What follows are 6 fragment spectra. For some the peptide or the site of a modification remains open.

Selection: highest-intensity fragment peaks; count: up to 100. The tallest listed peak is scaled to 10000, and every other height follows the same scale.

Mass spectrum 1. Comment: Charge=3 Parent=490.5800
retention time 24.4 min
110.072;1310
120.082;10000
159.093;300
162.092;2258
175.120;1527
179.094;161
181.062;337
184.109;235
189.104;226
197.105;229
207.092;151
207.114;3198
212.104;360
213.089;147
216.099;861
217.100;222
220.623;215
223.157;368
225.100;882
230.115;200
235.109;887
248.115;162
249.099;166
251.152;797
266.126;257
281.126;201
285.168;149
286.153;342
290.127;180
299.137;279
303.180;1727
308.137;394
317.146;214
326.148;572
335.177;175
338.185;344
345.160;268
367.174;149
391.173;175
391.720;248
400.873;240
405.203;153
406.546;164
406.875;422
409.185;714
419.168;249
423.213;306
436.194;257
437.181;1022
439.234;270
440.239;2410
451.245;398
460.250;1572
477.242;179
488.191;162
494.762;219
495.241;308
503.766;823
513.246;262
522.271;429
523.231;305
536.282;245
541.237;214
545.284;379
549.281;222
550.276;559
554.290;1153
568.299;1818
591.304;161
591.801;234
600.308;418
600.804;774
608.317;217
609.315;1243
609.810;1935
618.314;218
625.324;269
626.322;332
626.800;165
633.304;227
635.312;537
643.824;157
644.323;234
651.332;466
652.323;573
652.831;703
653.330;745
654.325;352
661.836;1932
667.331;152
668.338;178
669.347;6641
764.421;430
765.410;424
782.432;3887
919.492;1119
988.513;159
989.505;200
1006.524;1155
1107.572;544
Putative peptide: FSQTSHLTQHQR
ID confidence: 90%
Next best: nothing close
Measured neutral mass: 1468.718 Da
Assignments:
110.072 Imm-H
120.082 Imm-F
175.120 y1
197.105 internal-SH-CO
207.114 a2
212.104 internal-QT-H2O
216.099 internal-SQ
217.100 b2-H2O
220.623 y3^2
223.157 internal-HL-CO
225.100 internal-SH
230.115 internal-QT
235.109 b2
251.152 internal-HL
266.126 internal-QH
285.168 y2-H2O
286.153 y2-NH3
299.137 internal-SQT-H2O
303.180 y2
308.137 internal-TSH-H2O
317.146 internal-SQT
326.148 internal-TSH
335.177 y5^2
338.185 internal-SHL
345.160 b3-H2O
367.174 internal-TQH
391.720 y6^2
423.213 y3-NH3
439.234 internal-TSHL
440.239 y3
451.245 y7-H2O^2
460.250 y7^2
494.762 y8-H2O^2
503.766 y8^2
545.284 y9-H2O^2
554.290 y9^2
568.299 y4
609.315 y10-H2O^2
609.810 y10-NH3^2
618.314 y10^2
651.332 y5-H2O
652.323 y5-NH3
652.831 y11-H2O^2
653.330 y11-H2O^2 isotope
661.836 y11^2
669.347 y5
764.421 y6-H2O
765.410 y6-NH3
782.432 y6
919.492 y7
988.513 y8-H2O
989.505 y8-NH3
1006.524 y8
1107.572 y9

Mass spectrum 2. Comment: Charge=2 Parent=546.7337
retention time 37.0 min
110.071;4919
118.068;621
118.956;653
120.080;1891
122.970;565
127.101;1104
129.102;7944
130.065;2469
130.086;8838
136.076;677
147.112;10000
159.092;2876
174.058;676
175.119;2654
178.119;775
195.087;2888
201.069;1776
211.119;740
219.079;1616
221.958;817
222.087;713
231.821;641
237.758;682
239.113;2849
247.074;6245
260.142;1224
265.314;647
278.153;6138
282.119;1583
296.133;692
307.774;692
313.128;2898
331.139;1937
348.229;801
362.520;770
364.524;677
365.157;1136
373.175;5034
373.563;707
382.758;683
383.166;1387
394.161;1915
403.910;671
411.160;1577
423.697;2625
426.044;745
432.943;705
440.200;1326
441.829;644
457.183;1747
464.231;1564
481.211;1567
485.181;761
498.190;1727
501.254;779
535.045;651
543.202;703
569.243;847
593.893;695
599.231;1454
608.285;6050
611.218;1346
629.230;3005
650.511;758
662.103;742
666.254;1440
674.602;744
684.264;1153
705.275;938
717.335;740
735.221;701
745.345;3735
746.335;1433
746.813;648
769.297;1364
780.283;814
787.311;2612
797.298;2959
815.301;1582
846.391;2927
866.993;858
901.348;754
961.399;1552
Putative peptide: MDTHGSWMK
ID confidence: 99%
Next best: nothing close
Source protein: Olfactomedin-like protein 1 (OLFML1, Q6UWY5); Measured neutral mass: 1091.453 Da
Assignments:
110.071 Imm-H
129.102 y1-H2O
130.086 y1-NH3
147.112 y1
159.092 Imm-W
195.087 internal-HG
211.119 internal-TH-CO
219.079 a2
239.113 internal-TH
247.074 b2
260.142 y2-H2O
278.153 y2
282.119 internal-HGS
296.133 y5-NH3^2
313.128 internal-GSW-H2O
331.139 internal-GSW
373.175 y6^2
383.166 internal-THGS
411.160 internal-DTHG
423.697 y7^2
457.183 a4
464.231 y3
481.211 y8^2
485.181 b4
608.285 y5
611.218 b6-H2O
629.230 b6
745.345 y6
797.298 b7-H2O
846.391 y7

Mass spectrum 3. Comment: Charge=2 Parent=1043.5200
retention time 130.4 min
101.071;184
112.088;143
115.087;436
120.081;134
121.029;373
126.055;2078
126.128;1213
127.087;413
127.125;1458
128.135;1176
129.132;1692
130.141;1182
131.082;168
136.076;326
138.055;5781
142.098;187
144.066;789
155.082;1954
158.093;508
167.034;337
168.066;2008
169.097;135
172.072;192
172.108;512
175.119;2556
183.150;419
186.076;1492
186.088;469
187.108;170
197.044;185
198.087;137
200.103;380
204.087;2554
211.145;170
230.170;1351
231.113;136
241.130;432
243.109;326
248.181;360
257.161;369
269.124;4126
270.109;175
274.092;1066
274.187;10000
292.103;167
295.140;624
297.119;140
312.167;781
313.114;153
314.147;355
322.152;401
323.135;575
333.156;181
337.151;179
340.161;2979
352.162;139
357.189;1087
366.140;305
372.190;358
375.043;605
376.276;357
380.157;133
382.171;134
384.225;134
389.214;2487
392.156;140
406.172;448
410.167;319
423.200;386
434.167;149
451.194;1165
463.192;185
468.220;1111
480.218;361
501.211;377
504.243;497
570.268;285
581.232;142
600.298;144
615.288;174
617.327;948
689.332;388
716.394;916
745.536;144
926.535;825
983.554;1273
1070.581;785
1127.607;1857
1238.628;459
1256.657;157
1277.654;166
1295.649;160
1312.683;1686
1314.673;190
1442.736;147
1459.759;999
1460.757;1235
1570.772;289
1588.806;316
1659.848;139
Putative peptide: SAPGNAQFGQGSGPIVLDDVR isolated at M+1
ID confidence: 75%
Next best: SAPGNAQ(+0.98)FGQGSGPIVLDDVR, probability 10%
Source protein: Scavenger receptor cysteine-rich domain-containing protein DMBT1 (DMBT1, Q9UGM3); Measured neutral mass: 2085.025 Da (M+1 peak)
Assignments, taking the likeliest candidate:
101.071 Imm-Q
112.088 Imm-R-NH3
120.081 Imm-F
131.082 a2
158.093 y1-NH3
175.119 y1
243.109 internal-GNA
257.161 y2-NH3
269.124 internal-PGN
274.187 y2
295.140 b4-H2O
314.147 internal-NAQ
333.156 internal-QFG
340.161 internal-APGN
372.190 y3-NH3
389.214 y3
410.167 b5-NH3
468.220 internal-PGNAQ
480.218 b6-H2O
504.243 y4
600.298 y5-NH3
615.288 internal-PGNAQF
617.327 y5
716.394 y6
926.535 y8
983.554 y9
1070.581 y10
1127.607 y11
1238.628 y12-NH3
1295.649 y13-NH3
1312.683 y13
1442.736 y14-NH3
1459.759 y14
1460.757 y14 isotope

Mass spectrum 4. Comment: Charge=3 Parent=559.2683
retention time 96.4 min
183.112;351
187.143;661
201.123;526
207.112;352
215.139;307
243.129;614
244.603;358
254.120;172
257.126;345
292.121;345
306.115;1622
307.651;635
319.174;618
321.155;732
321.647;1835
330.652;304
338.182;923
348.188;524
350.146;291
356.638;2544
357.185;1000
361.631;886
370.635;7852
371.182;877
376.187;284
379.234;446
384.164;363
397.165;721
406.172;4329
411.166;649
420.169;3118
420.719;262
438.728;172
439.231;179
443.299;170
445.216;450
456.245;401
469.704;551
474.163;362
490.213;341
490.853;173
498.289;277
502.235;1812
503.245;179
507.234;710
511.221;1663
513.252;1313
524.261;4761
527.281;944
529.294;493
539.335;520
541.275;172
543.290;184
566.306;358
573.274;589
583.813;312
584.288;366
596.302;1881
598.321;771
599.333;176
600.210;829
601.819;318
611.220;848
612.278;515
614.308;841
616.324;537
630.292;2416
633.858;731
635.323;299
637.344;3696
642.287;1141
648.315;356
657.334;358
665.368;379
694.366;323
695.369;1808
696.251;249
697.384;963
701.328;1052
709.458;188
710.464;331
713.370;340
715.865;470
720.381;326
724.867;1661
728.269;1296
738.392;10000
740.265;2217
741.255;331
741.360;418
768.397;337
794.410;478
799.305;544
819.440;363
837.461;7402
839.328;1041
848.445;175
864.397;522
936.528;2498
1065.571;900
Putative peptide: (+43.01)-Q(+0.98)TYSSEVVTLWYR
ID confidence: 99%
Next best: nothing close
Source protein: Cyclin-dependent kinase 15 (CDK15, Q96Q40); Measured neutral mass: 1674.783 Da
Assignments:
254.120 y3-NH3^2
319.174 y4^2
321.155 y2-NH3
338.182 y2
507.234 y3-NH3
524.261 y3
637.344 y4
720.381 y5-H2O
738.392 y5
740.265 b6
837.461 y6
936.528 y7
1065.571 y8

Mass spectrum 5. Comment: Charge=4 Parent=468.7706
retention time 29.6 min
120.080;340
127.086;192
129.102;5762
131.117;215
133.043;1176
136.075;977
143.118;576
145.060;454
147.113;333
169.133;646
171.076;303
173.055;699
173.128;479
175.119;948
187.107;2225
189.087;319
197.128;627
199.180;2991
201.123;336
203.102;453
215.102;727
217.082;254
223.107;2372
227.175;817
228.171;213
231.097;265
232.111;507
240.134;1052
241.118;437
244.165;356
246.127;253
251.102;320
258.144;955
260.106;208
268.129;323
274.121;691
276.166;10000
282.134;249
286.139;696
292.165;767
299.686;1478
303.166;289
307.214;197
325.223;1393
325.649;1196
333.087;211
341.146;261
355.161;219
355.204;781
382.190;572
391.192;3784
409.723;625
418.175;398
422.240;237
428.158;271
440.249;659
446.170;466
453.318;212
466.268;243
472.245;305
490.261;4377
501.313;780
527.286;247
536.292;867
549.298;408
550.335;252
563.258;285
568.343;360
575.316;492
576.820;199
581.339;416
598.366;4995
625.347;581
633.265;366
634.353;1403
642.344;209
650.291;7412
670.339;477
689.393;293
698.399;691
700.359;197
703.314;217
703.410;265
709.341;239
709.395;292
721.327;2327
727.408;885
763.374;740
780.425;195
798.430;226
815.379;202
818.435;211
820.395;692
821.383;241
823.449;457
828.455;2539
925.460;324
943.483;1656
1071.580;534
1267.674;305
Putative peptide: ILSYKPVKDTEPTRPK
ID confidence: 99%
Next best: nothing close
Source protein: Collagen alpha-1(XII) chain (COL12A1, Q99715); Measured neutral mass: 1871.053 Da
Assignments:
129.102 y1-H2O
136.075 Imm-Y
147.113 y1
199.180 a2
227.175 b2
244.165 y2
299.686 y5^2
325.223 internal-KPV
355.204 y6-H2O^2
440.249 internal-PVKD
453.318 internal-KPVK
472.245 y8^2
501.313 y4
527.286 y9-H2O^2
536.292 y9^2
549.298 y14^3
576.820 y10-H2O^2
581.339 y5-NH3
598.366 y5
625.347 y11-H2O^2
634.353 y11^2
670.339 internal-PVKDTE
689.393 y12-H2O^2
698.399 y12^2
709.395 y6-H2O
727.408 y6
823.449 y14^2
828.455 y7
943.483 y8
1071.580 y9

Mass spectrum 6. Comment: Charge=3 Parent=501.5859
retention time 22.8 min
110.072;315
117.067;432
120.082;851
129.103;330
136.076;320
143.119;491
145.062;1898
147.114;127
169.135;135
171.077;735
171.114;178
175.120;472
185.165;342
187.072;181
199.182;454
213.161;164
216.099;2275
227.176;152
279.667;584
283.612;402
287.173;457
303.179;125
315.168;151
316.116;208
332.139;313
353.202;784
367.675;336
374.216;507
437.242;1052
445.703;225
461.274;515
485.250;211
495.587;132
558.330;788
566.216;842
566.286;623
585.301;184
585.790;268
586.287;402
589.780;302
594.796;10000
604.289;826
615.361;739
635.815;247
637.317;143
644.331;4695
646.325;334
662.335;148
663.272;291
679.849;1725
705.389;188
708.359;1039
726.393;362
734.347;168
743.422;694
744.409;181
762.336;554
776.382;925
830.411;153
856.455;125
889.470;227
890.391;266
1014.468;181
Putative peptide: SGAVGEEIRPSMNR
ID confidence: 99%
Next best: nothing close
Source protein: GRB2-related adapter protein 2 (GRAP2, O75791); Measured neutral mass: 1501.736 Da
Assignments:
117.067 a2
143.119 internal-AV-CO
145.062 b2
171.114 internal-AV
175.120 y1
187.072 internal-GE
216.099 b3
287.173 a4
315.168 b4
316.116 internal-GEE
437.242 y7^2
495.587 parent-H2O^3
566.286 y9^2
585.790 y10-H2O^2
594.796 y10^2
604.289 y5
635.815 y11-NH3^2
644.331 y11^2
679.849 y12^2
708.359 y13^2
856.455 y7-NH3

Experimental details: The analysed material came from Homo sapiens. Frag. method: HCD.